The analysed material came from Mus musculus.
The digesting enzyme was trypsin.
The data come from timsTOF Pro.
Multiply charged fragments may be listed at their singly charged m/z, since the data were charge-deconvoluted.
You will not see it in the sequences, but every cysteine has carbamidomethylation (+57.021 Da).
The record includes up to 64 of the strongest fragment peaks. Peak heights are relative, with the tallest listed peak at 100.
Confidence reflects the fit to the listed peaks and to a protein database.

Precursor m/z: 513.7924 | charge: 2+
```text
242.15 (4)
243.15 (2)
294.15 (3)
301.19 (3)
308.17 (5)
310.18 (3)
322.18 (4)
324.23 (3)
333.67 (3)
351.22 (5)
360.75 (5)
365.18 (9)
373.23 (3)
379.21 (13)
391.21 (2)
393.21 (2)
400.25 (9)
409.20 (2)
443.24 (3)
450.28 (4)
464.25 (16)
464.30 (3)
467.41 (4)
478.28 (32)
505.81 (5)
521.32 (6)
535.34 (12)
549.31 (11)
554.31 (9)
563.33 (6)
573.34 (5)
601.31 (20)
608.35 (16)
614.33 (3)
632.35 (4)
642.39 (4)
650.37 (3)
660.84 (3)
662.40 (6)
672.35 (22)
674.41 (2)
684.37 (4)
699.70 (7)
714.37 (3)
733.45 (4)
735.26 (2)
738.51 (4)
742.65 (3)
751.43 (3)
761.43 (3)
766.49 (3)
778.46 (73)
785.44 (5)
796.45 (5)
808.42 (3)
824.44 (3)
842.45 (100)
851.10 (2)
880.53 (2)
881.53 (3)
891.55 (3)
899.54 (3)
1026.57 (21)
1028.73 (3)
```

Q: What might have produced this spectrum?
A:
- AIGLAHVAM[Oxidation]K	almost certain

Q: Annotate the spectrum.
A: b3 (242.15); y2 (294.15); y3-CH4SO (301.19); int AHV (308.17); int LAH (322.18); y3 (365.18); int GLAH (379.21); y7 2+ (393.21); y4-CH4SO (400.25); y4 (464.25); y9 2+ (478.28); a6 (535.34); b6 (563.33); y5 (601.31); y6-CH4SO (608.35); b7 (662.40); y6 (672.35); b8 (733.45); y8-CH4SO (778.46); y7 (785.44); y8 (842.45); y9-CH4SO (891.55); parent (1026.57)

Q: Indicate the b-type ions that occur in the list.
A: b3, b6, b7 and b8.